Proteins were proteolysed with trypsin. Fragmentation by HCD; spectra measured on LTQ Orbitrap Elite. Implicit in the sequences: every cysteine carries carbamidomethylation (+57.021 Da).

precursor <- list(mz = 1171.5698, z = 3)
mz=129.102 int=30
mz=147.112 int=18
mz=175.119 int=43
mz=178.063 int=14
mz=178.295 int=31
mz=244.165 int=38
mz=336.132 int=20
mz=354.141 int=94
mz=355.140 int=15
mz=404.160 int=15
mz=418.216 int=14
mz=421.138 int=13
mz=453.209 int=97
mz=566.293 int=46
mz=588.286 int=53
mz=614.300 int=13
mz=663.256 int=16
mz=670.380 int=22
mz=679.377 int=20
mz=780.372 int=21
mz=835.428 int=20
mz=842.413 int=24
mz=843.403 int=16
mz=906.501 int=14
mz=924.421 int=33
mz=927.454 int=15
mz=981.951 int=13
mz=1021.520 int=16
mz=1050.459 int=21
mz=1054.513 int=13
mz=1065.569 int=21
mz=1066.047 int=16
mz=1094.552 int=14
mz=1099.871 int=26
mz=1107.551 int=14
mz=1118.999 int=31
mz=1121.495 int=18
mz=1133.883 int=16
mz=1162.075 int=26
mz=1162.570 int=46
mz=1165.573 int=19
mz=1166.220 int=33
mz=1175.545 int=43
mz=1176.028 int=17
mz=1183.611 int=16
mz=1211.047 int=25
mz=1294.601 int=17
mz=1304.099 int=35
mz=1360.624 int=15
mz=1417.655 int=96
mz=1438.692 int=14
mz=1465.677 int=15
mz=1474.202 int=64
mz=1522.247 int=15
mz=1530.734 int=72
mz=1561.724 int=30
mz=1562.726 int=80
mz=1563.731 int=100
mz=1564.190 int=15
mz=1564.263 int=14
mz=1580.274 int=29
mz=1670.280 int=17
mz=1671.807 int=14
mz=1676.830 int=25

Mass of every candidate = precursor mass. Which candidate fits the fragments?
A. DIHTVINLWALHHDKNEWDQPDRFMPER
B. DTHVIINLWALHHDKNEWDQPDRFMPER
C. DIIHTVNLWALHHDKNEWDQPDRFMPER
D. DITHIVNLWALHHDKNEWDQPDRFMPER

Answer: B
Tally of matched b and y ions: 17 for A, 21 for B, 15 for C and 15 for D.

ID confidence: confident, 98%
Identified fragments:
  175.12 y1
  336.13 b3-H2O
  354.14 b3
  418.22 y6^2+
  453.21 b4
  566.29 b5
  588.29 y9^2+
  679.38 b6
  835.43 y6
  906.50 b8
  924.42 y14^2+
  981.95 y15^2+
  1050.46 y16^2+
  1119.00 y17^2+
  1165.57 precursor-H2O^3+
  1175.55 y9
  1211.05 y19^2+
  1304.10 y20^2+
  1360.62 y21^2+
  1417.66 y22^2+
  1465.68 y23-NH3^2+
  1474.20 y23^2+
  1522.25 y24-NH3^2+
  1530.73 y24^2+
  1580.27 y25^2+